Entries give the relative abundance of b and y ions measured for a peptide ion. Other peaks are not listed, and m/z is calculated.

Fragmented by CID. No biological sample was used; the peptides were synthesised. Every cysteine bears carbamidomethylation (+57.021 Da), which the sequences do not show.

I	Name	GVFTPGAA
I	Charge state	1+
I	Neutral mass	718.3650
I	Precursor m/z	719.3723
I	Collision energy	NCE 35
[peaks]
315.166 <100> [y4]; 405.213 <7> [b4]; 416.214 <16> [y5]; 502.266 <3> [b5]; 559.287 <5> [b6];
563.282 <9> [y6]; 630.325 <66> [b7]

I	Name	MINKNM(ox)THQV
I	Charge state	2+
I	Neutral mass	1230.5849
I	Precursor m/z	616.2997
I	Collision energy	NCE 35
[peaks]
245.132 <11> [b2]; 246.145 <11> [y2]; 359.175 <9> [b3]; 383.204 <9> [y3]; 437.216 <4> [y7++];
484.251 <14> [y4]; 487.270 <7> [b4]; 494.237 <71> [y8++]; 550.779 <21> [y9++]; 557.760 <100> [b9++];
601.313 <11> [b5]; 631.287 <5> [y5]; 745.330 <32> [y6]; 748.348 <9> [b6]; 849.396 <7> [b7];
873.425 <14> [y7]; 986.455 <27> [b8]; 987.468 <43> [y8]; 1100.552 <2> [y9]

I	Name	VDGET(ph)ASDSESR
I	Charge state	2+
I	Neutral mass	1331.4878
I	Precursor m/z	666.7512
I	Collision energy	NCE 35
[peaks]
215.103 <2> [b2]; 262.151 <18> [y2]; 272.124 <46> [b3]; 391.194 <5> [y3]; 401.167 <5> [b4];
466.671 <7> [y8++]; 478.226 <28> [y4]; 531.193 <2> [y9++]; 559.703 <41> [y10++]; 582.181 <15> [b5];
593.253 <27> [y5]; 653.218 <16> [b6]; 680.285 <100> [y6]; 740.250 <6> [b7]; 751.322 <20> [y7];
855.277 <10> [b8]; 932.336 <16> [y8]; 1061.378 <3> [y9]; 1071.351 <2> [b10]; 1118.400 <10> [y10];
1158.383 <2> [b11]; 1233.427 <2> [y11]

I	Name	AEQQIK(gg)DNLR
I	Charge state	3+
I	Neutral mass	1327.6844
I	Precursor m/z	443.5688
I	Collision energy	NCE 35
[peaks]
175.119 <3> [y1]; 201.087 <20> [b2]; 201.627 <2> [y3++]; 288.203 <4> [y2]; 329.146 <5> [b3];
380.209 <100> [y5++]; 402.246 <9> [y3]; 406.717 <9> [b6++]; 436.751 <29> [y6++]; 457.204 <7> [b4];
464.230 <6> [b7++]; 500.780 <6> [y7++]; 517.273 <44> [y4]; 521.252 <2> [b8++]; 564.810 <47> [y8++];
570.288 <26> [b5]; 577.794 <1> [b9++]; 629.331 <9> [y9++]; 759.411 <3> [y5]

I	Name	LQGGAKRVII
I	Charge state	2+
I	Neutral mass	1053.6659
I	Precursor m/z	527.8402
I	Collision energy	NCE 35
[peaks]
242.150 <18> [b2]; 245.186 <3> [y2]; 299.171 <5> [b3]; 350.247 <1> [y6++]; 356.193 <6> [b4];
378.758 <2> [y7++]; 405.751 <7> [b8++]; 407.269 <39> [y8++]; 427.230 <2> [b5]; 462.293 <100> [b9++];
471.298 <54> [y9++]; 500.355 <18> [y4]; 628.450 <5> [y5]; 699.488 <6> [y6]; 711.426 <2> [b7];
756.509 <6> [y7]; 810.494 <7> [b8]; 813.531 <60> [y8]; 923.578 <2> [b9]; 941.589 <2> [y9]